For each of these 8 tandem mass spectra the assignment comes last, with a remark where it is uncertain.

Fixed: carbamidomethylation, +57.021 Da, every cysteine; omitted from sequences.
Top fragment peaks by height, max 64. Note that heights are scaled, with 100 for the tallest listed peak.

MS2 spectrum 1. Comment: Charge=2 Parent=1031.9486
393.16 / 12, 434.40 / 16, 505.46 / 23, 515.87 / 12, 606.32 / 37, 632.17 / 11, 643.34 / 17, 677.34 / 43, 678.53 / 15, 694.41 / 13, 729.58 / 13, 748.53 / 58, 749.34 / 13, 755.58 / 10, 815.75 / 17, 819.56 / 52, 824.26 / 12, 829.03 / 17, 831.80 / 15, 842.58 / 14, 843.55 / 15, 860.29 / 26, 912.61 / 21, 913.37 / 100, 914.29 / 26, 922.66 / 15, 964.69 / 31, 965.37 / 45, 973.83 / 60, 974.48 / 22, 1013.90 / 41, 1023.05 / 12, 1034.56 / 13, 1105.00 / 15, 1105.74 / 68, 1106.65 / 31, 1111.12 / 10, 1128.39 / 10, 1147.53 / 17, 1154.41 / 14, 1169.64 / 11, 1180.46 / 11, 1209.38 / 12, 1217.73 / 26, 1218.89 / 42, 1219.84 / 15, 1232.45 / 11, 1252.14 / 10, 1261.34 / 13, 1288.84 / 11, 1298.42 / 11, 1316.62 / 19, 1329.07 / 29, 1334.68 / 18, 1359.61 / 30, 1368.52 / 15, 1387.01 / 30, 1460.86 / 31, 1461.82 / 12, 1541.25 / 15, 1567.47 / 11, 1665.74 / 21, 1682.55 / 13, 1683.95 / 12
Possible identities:
1. S[+79.9663]DTGSTTDLASQAAATAATSR (confidence 0.40)
2. SDTGS[+79.9663]TTDLASQAAATAATSR (confidence 0.25)
3. SDTGST[+79.9663]TDLASQAAATAATSR (confidence 0.15)
4. SDT[+79.9663]GSTTDLASQAAATAATSR (confidence 0.10)
The doubt is over which residue is modified.
Fragment annotation (first sequence): 434.40 [y4], 505.46 [y5], 606.32 [y6], 677.34 [y7], 678.53 [y7 13C], 748.53 [y8], 749.34 [y8 13C], 819.56 [y9], 1023.05 [precursor-H2O++], 1034.56 [y11], 1105.74 [y12], 1106.65 [y12 13C], 1217.73 [b13-H3PO4], 1218.89 [y13], 1219.84 [y13 13C], 1288.84 [b14-H3PO4], 1359.61 [b15-H3PO4], 1460.86 [b16-H3PO4], 1461.82 [b16-H3PO4 13C], 1683.95 [b18-NH3]

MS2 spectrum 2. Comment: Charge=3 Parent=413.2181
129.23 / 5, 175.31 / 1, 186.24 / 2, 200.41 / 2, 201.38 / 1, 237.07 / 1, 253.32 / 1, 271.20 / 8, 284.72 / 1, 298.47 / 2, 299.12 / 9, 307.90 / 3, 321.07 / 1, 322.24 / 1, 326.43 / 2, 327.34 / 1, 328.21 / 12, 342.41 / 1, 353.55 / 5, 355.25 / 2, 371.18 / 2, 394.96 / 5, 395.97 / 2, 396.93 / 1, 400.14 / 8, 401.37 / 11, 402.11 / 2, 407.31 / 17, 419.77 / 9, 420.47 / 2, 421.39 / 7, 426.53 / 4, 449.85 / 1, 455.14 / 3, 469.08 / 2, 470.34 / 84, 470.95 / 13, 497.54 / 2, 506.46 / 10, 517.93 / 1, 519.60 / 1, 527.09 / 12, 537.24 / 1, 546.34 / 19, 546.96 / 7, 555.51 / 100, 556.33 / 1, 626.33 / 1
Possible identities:
1. GAGLTGRGS[+79.9663]LLR (confidence 0.98)
Bonds covered: 5 of 11
Fragment annotation: 129.23 [b2], 271.20 [y2-NH3 or a4], 299.12 [b4], 400.14 [b5], 401.37 [y3], 407.31 [precursor-H2O+++], 421.39 [y8-H3PO4++], 470.34 [y8++ or y4-H3PO4], 506.46 [y10-H3PO4++], 527.09 [y9++], 546.34 [y10-H2O++], 555.51 [y10++]

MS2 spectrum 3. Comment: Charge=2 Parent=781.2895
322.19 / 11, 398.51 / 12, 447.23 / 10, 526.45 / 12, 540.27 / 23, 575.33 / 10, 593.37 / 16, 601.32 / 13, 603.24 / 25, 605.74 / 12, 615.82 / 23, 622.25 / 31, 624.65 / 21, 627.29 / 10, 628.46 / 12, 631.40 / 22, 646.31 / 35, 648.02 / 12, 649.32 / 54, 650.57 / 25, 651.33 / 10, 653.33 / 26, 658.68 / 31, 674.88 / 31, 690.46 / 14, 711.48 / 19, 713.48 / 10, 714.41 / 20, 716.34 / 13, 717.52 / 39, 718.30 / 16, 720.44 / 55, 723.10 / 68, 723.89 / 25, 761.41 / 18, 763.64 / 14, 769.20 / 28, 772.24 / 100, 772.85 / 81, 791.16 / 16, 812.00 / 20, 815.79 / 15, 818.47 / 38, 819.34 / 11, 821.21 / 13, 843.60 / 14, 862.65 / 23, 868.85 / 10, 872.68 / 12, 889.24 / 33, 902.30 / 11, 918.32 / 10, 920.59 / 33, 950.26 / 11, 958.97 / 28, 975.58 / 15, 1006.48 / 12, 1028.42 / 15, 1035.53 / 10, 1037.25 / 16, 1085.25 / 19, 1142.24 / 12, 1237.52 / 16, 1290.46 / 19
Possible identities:
1. S[+79.9663]FTEQAAGSGGS[+79.9663]FR (confidence 0.75)
2. SFT[+79.9663]EQAAGSGGS[+79.9663]FR (confidence 0.20)
The doubt is over which residue is modified.
Fragment annotation (first sequence): 322.19 [y2], 447.23 [b4-H3PO4], 575.33 [b5-H3PO4 or y12-H3PO4++], 603.24 [y5], 646.31 [b6-H3PO4], 649.32 [y7-H3PO4], 690.46 [y6], 716.34 [a6], 720.44 [y8-H3PO4], 772.24 [precursor-H2O++], 818.47 [y8], 819.34 [y8 13C], 889.24 [y9], 918.32 [b10-H3PO4], 1142.24 [b12-H3PO4]

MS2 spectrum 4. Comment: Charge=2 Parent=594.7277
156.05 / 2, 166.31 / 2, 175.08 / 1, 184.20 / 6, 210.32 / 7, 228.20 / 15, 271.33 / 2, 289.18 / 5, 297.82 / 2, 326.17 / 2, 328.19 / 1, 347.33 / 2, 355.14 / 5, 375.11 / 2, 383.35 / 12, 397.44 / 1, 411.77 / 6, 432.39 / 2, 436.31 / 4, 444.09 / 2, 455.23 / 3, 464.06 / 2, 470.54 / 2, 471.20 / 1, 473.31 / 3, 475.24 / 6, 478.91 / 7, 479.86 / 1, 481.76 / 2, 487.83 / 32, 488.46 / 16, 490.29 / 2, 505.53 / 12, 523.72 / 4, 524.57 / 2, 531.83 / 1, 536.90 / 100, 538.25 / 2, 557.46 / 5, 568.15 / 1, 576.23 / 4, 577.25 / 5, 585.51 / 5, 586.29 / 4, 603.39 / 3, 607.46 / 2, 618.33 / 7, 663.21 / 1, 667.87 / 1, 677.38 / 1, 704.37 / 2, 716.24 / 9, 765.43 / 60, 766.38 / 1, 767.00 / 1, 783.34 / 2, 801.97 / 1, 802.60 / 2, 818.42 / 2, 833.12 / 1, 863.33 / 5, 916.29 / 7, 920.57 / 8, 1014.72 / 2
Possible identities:
1. T[+79.9663]SGFLS[+79.9663]FNR (confidence 0.70)
2. TS[+79.9663]GFLS[+79.9663]FNR (confidence 0.30)
The doubt is over which residue is modified.
Fragment annotation (first sequence): 228.20 [b3-H3PO4], 289.18 [y2], 326.17 [b3], 375.11 [b4-H3PO4], 383.35 [y6-H3PO4++], 411.77 [y7-H3PO4++], 436.31 [y3], 473.31 [b4], 488.46 [b5-H3PO4], 505.53 [y4-H3PO4], 603.39 [y4], 618.33 [y5-H3PO4], 716.24 [y5], 765.43 [y6-H3PO4], 766.38 [y6-H3PO4 13C], 863.33 [y6], 916.29 [b8-H3PO4], 920.57 [y7]

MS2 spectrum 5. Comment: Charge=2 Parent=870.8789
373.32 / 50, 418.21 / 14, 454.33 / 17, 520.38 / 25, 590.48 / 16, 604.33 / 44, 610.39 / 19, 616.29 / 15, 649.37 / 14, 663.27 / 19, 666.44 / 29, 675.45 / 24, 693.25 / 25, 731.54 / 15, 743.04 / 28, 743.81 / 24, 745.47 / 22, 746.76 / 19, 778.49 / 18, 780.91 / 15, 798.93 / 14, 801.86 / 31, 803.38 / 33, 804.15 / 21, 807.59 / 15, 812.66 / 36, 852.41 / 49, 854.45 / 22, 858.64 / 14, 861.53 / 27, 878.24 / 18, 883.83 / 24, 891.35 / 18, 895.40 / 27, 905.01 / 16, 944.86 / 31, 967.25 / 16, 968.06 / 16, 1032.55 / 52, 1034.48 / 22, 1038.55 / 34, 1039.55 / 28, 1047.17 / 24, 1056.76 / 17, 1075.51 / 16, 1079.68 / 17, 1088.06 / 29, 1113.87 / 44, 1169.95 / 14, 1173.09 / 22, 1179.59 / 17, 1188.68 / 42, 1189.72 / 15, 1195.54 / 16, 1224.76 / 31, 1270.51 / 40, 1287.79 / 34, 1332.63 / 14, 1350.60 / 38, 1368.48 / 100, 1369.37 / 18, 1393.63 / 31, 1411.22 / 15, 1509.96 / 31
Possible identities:
1. SFIFATDSNS[+79.9663]AFPEK (confidence 0.50)
2. SFIFATDS[+79.9663]NSAFPEK (confidence 0.20)
3. SFIFAT[+79.9663]DSNSAFPEK (confidence 0.10)
The doubt is over which residue is modified.
Fragment annotation (first sequence): 373.32 [y3], 520.38 [y4], 649.37 [b6-H2O], 778.49 [y14-H3PO4++], 854.45 [y7-H2O], 861.53 [y8-H3PO4], 1270.51 [b12-H3PO4], 1350.60 [b12-H2O], 1368.48 [b12], 1369.37 [b12 13C], 1393.63 [y12]

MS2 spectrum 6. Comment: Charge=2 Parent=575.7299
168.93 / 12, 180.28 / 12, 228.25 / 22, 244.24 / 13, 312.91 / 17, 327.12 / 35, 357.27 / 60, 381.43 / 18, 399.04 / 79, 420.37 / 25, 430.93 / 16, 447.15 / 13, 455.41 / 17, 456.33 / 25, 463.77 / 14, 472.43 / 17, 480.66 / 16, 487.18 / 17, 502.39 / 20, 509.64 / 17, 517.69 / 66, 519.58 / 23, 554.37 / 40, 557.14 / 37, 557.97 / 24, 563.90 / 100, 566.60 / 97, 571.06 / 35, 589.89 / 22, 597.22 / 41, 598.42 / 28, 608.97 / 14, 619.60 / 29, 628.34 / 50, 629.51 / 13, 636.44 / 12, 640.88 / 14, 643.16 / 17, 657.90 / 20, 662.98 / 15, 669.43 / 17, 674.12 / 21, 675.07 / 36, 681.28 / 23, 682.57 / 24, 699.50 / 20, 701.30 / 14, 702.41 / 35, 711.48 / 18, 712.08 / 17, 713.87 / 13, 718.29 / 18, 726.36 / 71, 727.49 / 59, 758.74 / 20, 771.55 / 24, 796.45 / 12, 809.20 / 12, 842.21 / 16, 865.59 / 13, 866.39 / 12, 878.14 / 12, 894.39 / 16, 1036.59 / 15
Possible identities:
1. TGS[+79.9663]VGDVLS[+79.9663]R (confidence 0.85)
2. T[+79.9663]GSVGDVLS[+79.9663]R (confidence 0.15)
The doubt is over which residue is modified.
Bonds covered: 5 of 9
Fragment annotation (first sequence): 228.25 [b3-H3PO4], 244.24 [y2-H3PO4], 327.12 [b4-H3PO4], 357.27 [y3-H3PO4], 455.41 [y3], 456.33 [y4-H3PO4], 554.37 [y4], 566.60 [precursor-H2O++], 597.22 [b6], 628.34 [y6-H3PO4], 629.51 [y6-H3PO4 13C], 669.43 [y5], 711.48 [b8-H3PO4], 726.36 [y6], 809.20 [b8], 894.39 [y8-H3PO4]

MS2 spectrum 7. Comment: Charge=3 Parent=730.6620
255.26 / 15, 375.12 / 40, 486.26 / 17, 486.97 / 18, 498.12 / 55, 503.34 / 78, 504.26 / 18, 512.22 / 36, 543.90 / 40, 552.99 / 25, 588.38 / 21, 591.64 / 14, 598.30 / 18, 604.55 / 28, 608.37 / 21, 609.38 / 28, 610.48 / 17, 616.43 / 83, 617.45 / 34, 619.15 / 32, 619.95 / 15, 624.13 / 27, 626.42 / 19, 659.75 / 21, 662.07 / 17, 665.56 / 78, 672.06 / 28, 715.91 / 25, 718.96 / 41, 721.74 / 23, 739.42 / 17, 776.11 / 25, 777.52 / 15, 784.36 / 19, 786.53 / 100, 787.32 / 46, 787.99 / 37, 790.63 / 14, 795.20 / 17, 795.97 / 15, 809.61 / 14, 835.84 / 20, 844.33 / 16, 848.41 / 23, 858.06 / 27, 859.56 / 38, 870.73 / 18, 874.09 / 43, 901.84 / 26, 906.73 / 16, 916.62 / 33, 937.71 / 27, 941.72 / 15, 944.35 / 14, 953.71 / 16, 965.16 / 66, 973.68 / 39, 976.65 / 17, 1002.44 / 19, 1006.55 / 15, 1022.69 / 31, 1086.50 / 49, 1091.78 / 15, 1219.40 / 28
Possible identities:
1. S[+79.9663]VEQS[+79.9663]IGGSVDGQGLLQLDK (confidence 0.40)
2. SVEQS[+79.9663]IGGS[+79.9663]VDGQGLLQLDK (confidence 0.30)
3. S[+79.9663]VEQSIGGS[+79.9663]VDGQGLLQLDK (confidence 0.15)
The doubt is over which residue is modified.
Fragment annotation (first sequence): 375.12 [y3], 486.26 [y4-NH3 or y9++], 503.34 [y4], 504.26 [y4 13C], 543.90 [y10++], 552.99 [b10++], 616.43 [y5], 617.45 [y5 13C], 665.56 [y13++], 786.53 [y7], 787.99 [b15++], 844.33 [b16++ or b7-NH3], 859.56 [b17-H3PO4++], 965.16 [b18++], 973.68 [b19-H3PO4++], 1022.69 [b19++], 1086.50 [y10], 1219.40 [b11]

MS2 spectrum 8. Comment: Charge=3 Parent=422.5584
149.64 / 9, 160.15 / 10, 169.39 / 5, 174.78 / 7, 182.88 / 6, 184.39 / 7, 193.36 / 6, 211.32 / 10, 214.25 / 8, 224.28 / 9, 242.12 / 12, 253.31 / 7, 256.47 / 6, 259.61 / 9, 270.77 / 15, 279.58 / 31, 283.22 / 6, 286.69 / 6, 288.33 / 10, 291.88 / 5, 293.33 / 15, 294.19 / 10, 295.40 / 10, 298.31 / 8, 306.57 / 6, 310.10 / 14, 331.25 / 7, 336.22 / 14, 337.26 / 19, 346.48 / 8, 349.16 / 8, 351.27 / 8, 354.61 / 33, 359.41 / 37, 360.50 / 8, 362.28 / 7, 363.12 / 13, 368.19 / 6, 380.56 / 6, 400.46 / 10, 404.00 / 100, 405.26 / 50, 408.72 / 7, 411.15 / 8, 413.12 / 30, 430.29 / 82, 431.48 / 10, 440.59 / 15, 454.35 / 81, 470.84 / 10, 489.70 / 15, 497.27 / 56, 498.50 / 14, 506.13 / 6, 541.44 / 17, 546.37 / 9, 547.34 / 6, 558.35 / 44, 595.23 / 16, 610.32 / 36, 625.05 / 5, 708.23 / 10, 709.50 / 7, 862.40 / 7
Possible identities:
1. VS[+79.9663]IGSALQAAIR (confidence 0.85)
2. VSIGS[+79.9663]ALQAAIR (confidence 0.10)
The doubt is over which residue is modified.
Bonds covered: 6 of 11
Fragment annotation (first sequence): 288.33 [y2], 298.31 [b6++], 336.22 [y6++], 354.61 [b7++], 359.41 [y3], 360.50 [y3 13C], 405.26 [b9-H3PO4++], 430.29 [y4], 431.48 [y4 13C], 454.35 [b9++], 489.70 [b10++], 497.27 [b11-H3PO4++ or b6-H3PO4], 506.13 [b5-H2O], 546.37 [b11++], 558.35 [y5], 595.23 [b6], 610.32 [b7-H3PO4], 708.23 [b7]

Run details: The study asks which phosphorylation events depend on the kinase TAR1 in Chlamydomonas reinhardtii under photoautotrophic nitrogen-deficient conditions with air containing 5% CO2. Wild type, the tar1-1 mutant and a third line (C1, probably a complemented line) were sampled at 0, 0.5 and 6 h, with four replicates each, for phosphoproteomics. Phosphopeptide-enriched digests of Chlamydomonas cells analysed by LC-MS/MS on an LTQ Orbitrap. Digestion: trypsin. Mass spectrometer used: LTQ Orbitrap. Fragment m/z values are accurate only to about 0.5.